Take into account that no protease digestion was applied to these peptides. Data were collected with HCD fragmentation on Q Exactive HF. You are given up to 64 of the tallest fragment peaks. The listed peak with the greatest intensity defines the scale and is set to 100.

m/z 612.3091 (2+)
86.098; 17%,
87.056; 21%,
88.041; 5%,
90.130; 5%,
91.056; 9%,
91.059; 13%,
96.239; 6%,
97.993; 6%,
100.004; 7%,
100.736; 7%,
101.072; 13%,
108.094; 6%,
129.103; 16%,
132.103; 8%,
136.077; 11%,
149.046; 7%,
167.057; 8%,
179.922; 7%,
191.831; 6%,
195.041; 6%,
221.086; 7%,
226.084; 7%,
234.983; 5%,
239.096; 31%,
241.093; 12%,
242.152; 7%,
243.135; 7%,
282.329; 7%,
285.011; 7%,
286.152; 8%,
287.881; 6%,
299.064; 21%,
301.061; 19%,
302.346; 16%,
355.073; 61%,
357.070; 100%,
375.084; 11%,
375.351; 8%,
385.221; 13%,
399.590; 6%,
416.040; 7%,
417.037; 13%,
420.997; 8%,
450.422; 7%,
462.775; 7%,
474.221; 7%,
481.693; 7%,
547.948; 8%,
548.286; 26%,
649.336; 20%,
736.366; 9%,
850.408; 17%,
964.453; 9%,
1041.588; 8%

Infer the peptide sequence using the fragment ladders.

The 2+ precursor ion, m/z 612.3091, has neutral mass 1222.604 Da.

b series (read from the N-terminus; start 1.007, a proton):
b2 286.152: +285.145 = possibly E + R, or V + W (order not shown)
b3 385.221: +99.069 = V
b4 548.286: +163.065 = Y
b5 649.336: +101.050 = T
b6 736.366: +87.030 = S
b7 850.408: +114.042 = N
b8 964.453: +114.045 = N
From the last b ion to the whole peptide (MH+ - H2O): 241.15 = possibly L/I + Q (order not shown)

So far the sequence reads [gap 285.145]VYTSNN[gap 241.15], with masses in place of the unread parts.

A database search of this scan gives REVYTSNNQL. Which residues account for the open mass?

The gap of 285.145 is RE, calculated 285.144.
The gap of 241.15 is QL, calculated 241.143.
Whole peptide: calculated 1222.594 Da, measured 1222.604.

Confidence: 0.99
Peak annotations: 86.098 = L/I immonium; 87.056 = N immonium; 101.072 = Q immonium; 132.103 = y1; 136.077 = Y immonium; 242.152 = y2-H2O; 243.135 = y2-NH3; 286.152 = b2; 385.221 = b3; 474.221 = b8-NH3++; 548.286 = b4; 649.336 = b5; 736.366 = b6; 850.408 = b7; 964.453 = b8